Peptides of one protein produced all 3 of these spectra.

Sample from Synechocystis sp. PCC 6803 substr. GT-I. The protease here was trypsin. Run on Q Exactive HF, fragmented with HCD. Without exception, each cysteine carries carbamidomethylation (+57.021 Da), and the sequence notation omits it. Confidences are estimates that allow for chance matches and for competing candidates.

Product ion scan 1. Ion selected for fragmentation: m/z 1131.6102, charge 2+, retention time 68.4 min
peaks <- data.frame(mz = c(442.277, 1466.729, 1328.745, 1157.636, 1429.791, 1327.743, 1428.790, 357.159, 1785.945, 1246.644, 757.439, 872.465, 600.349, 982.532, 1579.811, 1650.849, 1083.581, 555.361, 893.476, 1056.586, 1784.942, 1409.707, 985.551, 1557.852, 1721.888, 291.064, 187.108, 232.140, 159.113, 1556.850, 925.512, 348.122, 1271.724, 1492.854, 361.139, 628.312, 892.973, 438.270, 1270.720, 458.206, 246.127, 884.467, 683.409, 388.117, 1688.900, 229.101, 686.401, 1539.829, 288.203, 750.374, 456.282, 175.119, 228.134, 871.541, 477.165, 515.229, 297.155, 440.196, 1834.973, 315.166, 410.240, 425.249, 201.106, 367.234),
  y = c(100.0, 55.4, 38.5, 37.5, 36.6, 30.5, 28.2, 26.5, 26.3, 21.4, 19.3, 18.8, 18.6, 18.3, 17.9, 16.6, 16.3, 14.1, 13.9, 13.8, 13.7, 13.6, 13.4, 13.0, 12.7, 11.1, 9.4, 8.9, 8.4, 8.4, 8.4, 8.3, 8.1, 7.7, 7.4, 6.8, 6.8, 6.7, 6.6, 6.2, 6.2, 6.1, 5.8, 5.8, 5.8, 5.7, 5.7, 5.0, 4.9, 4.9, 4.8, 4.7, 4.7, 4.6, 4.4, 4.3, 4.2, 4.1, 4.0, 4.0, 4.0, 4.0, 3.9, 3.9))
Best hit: VQSLLAALGYYTGPIDGITGPR [near certain, 98%]
Peaks accounted for: 175.119 = y1; 600.349 = y6; 925.512 = y9; 982.532 = y10; 1083.581 = y11; 1246.644 = y12; 1409.707 = y13; 1466.729 = y14; 1579.811 = y15; 1650.849 = y16; 1721.888 = y17; 1834.973 = y18; 228.134 = b2; 315.166 = b3; 683.409 = b7; 297.155 = b3-H2O; 410.240 = b4-H2O

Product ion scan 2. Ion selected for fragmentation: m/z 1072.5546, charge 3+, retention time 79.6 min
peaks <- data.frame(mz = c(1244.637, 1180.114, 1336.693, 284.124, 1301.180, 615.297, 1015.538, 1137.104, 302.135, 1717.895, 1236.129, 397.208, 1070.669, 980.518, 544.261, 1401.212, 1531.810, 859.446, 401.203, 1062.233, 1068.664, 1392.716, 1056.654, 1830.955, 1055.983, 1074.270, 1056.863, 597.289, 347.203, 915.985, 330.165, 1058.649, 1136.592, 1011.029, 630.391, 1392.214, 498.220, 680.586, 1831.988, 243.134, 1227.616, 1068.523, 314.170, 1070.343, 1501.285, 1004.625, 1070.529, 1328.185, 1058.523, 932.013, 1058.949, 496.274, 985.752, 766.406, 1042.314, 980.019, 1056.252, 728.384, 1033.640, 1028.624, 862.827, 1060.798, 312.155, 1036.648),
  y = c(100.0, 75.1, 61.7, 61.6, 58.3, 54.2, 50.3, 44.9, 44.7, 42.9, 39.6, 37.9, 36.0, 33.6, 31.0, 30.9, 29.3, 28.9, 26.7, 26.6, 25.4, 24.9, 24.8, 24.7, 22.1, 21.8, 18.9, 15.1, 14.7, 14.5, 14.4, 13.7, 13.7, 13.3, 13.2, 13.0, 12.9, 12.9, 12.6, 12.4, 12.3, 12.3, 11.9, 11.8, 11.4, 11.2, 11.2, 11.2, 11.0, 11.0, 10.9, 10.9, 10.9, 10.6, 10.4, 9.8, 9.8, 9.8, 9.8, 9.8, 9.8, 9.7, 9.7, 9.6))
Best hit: DVSLEAIESELAQIWQTSAQKEEGLIATR [near certain, 99%]
Peaks accounted for: 347.203 = y3; 630.391 = y6; 1531.810 = y14; 766.406 = y14 2+; 1717.895 = y15; 859.446 = y15 2+; 1830.955 = y16; 915.985 = y16 2+; 980.019 = y17 2+; 1015.538 = y18 2+; 1136.592 = y20 2+; 1180.114 = y21 2+; 1244.637 = y22 2+; 1301.180 = y23 2+; 1336.693 = y24 2+; 1401.212 = y25 2+; 1501.285 = y27 2+; 302.135 = b3; 544.261 = b5; 615.297 = b6; 728.384 = b7; 1236.129 = y22-NH3 2+; 1328.185 = y24-NH3 2+; 1392.214 = y25-H2O 2+; 1392.716 = y25-NH3 2+; 284.124 = b3-H2O; 397.208 = b4-H2O; 597.289 = b6-H2O; 243.134 = internal LE; 312.155 = internal SLE-H2O; 314.170 = internal LEA; 330.165 = internal SLE; 401.203 = internal SLEA

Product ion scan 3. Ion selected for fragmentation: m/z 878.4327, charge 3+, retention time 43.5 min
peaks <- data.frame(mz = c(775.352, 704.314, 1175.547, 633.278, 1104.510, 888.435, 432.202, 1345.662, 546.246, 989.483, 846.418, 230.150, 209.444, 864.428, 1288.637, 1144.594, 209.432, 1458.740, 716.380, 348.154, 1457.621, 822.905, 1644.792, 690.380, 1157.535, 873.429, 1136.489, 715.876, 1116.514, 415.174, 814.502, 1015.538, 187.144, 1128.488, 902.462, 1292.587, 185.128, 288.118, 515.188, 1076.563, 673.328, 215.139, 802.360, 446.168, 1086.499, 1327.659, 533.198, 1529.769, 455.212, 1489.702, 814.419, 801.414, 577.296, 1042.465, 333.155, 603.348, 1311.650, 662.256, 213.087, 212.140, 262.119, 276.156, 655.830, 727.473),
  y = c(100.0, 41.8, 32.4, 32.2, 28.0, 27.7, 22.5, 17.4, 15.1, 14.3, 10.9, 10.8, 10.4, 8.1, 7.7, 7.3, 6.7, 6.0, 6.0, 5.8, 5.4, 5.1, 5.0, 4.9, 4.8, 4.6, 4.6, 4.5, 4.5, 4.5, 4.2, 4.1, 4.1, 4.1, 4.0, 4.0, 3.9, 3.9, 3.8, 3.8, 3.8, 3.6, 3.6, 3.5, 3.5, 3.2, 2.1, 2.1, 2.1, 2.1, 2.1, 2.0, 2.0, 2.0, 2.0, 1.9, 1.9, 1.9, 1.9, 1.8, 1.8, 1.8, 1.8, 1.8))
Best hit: ITKPYSPDLEGSGIADTIAASNPCR [near certain, 99%]
Peaks accounted for: 432.202 = y3; 546.246 = y4; 633.278 = y5; 704.314 = y6; 775.352 = y7; 888.435 = y8; 989.483 = y9; 1104.510 = y10; 1175.547 = y11; 1489.702 = y15; 215.139 = b2; 603.348 = b5; 690.380 = b6; 902.462 = b8; 1015.538 = b9; 1144.594 = b10; 1288.637 = b12; 1345.662 = b13; 673.328 = b13 2+; 1458.740 = b14; 1529.769 = b15; 822.905 = b16 2+; 873.429 = b17 2+; 415.174 = y3-NH3; 1086.499 = y10-H2O; 1157.535 = y11-H2O; 1327.659 = b13-H2O; 864.428 = b17-H2O 2+; 187.144 = a2; 185.128 = internal IA; 212.140 = internal TK-H2O; 213.087 = internal PD; 230.150 = internal TK; 288.118 = internal ADT; 348.154 = internal PYS; 455.212 = internal PDLE

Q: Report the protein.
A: Putative OxPP cycle protein OpcA (opcA, P73720).

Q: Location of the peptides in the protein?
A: DVSLEAIESELAQIWQTSAQKEEGLIATR (35-63), VQSLLAALGYYTGPIDGITGPR (77-98), ITKPYSPDLEGSGIADTIAASNPCR (146-170).

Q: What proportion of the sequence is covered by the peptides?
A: The protein has 475 residues and they cover 76 of them (16%).